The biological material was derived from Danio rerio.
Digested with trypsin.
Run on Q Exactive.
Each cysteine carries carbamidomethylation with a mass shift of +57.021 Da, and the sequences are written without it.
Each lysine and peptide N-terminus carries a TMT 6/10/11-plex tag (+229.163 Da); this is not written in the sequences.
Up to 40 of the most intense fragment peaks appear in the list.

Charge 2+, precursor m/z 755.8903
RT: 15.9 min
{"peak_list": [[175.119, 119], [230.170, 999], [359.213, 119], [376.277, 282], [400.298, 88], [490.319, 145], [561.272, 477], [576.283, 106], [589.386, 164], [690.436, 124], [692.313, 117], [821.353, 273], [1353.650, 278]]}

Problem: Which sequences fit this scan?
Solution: ESDMETVGGK (99%)

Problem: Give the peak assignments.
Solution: 230.170 = tag ion; 561.272 = b3; 376.277 = y1; 821.353 = b5; 589.386 = y4; 490.319 = y3; 690.436 = y5; 359.213 = b1; 692.313 = b4

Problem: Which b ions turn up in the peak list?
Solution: b1, b3, b4 and b5.

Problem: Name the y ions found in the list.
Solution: y1, y3, y4 and y5.